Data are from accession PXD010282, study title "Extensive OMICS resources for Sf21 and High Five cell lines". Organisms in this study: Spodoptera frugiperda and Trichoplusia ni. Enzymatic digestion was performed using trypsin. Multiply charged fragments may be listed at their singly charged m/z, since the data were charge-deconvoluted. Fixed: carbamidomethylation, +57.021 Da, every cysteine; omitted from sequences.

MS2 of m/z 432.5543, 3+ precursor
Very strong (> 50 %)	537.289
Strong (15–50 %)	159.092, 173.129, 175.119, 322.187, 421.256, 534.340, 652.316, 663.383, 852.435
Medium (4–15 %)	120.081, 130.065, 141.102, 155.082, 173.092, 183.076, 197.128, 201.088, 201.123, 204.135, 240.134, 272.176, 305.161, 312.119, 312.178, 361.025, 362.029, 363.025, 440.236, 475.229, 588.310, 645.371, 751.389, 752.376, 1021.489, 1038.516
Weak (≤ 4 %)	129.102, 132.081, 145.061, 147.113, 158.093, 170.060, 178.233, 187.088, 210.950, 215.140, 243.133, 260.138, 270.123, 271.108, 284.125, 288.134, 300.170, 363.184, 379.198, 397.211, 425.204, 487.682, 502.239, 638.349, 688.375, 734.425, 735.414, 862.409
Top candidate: GSLWTVDPQHR
Confidence in the match: 99%
Other candidates: none found
Chemical formula: C57H86N18O17; Theoretical neutral mass: 1294.6418 Da; Precursor mass error: -0.6 ppm; Share of listed intensity explained: 38%; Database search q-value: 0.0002; Measured neutral mass: 1294.641 Da
Fragment annotation: y4 (537.289) | y5 (652.316) | Imm-W (159.092) | y1 (175.119) | y7 (852.435) | y8-NH3 (1021.489) | y6 (751.389) | y2 (312.178) | b3-H2O (240.134) | y8 (1038.516) | y3 (440.236) | b2 (145.061) | y1-NH3 (158.093)